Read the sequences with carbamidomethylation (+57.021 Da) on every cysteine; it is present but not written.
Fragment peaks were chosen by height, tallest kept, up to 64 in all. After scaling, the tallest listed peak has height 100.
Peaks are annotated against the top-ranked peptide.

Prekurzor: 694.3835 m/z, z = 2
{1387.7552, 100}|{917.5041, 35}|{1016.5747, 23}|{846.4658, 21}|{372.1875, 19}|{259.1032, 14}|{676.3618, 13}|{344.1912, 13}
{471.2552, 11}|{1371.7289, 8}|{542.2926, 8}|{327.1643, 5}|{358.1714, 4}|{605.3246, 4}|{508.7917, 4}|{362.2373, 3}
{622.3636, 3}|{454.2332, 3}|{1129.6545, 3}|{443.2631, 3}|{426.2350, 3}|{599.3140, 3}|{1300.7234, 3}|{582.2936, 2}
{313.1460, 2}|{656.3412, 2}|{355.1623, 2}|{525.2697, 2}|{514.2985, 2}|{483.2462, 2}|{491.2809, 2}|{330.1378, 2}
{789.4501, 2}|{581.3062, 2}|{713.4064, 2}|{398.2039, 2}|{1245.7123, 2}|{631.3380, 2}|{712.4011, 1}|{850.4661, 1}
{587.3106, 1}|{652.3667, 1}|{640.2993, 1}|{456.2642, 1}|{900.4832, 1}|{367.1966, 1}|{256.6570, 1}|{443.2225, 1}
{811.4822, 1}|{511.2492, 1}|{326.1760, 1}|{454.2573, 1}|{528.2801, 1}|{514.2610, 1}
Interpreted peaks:
* 362.24 = y3 +SKK
* 491.28 = y4 +E
* 605.32 = y5 +N
* 676.36 = y6 +A
* 789.45 = y7 +I
* 846.47 = y8 +G
* 917.50 = y9 +A
* 1016.57 = y10 +V
* 508.79 = y10²⁺
* 1129.65 = y11 +I
* 1300.72 = y13 +GN
* 259.10 = b3 +SGN
* 372.19 = b4 +I
* 471.26 = b5 +V
* 542.29 = b6 +A
* 599.31 = b7 +G
* 712.40 = b8 +I
* 587.31 = y5-H2O
* 900.48 = y9-NH3
* 355.16 = b4-NH3
* 454.23 = b5-NH3
* 525.27 = b6-NH3
* 581.31 = b7-H2O
* 582.29 = b7-NH3
* 344.19 = a4
* 443.26 = a5
* 514.30 = a6
* 1387.76 = precursor
Call: SGNIVAGIANESKK - very high, 99%
Modified residues: none | Calculated mass: 1386.7467 Da | Matched intensity: 85% | Bond coverage: 10 of 13 | Measured neutral mass: 1386.752 Da | Order not shown by the fragments: G2-N3, S12-K14

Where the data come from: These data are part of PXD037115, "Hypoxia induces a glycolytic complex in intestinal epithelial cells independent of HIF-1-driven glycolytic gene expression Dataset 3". Sample origin: Homo sapiens. The enzyme used for digestion was trypsin. Mass spectrometer: Q Exactive. Charge deconvolution was applied to those fragments whose charge was readable.